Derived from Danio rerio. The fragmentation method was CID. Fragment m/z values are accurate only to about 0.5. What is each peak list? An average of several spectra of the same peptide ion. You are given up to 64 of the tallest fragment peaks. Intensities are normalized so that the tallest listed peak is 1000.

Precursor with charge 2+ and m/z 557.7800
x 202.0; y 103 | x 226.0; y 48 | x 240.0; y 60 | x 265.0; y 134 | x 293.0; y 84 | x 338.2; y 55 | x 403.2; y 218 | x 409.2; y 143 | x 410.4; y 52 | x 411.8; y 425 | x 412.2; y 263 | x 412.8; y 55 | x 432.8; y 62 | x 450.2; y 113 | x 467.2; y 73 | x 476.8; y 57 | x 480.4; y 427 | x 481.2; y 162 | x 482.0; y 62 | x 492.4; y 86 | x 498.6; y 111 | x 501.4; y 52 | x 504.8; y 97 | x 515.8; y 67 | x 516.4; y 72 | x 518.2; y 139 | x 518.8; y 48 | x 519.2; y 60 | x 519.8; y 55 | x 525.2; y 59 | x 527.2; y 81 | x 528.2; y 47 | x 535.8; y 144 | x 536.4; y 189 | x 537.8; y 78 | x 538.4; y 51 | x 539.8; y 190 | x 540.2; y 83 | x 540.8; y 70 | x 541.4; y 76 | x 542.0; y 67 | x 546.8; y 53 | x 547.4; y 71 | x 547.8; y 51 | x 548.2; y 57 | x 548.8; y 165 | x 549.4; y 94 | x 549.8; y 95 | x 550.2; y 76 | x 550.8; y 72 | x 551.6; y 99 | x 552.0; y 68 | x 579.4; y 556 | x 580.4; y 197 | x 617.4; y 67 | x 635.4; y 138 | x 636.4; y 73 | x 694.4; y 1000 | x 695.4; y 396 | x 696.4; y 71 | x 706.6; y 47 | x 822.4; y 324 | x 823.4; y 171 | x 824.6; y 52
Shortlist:
1) YEKDVAAYR (prob. 0.99)
Modified residues: none | Bond coverage: 6 of 8
Peak labels:
* 338.2 = y2 +YR
* 409.2 = y3 +A
* 480.4 = y4 +A
* 579.4 = y5 +V
* 694.4 = y6 +D
* 822.4 = y7 +K
* 411.8 = y7(2+)
* 293.0 = b2 +YE
* 536.4 = b4 +KD
* 635.4 = b5 +V
* 403.2 = b3-H2O
* 518.2 = b4-H2O
* 617.4 = b5-H2O
* 265.0 = a2
* 548.8 = precursor-H2O(2+)
* 410.4 = y3 M+1
* 481.2 = y4 M+1
* 580.4 = y5 M+1
* 636.4 = b5 M+1
* 695.4 = y6 M+1
* 823.4 = y7 M+1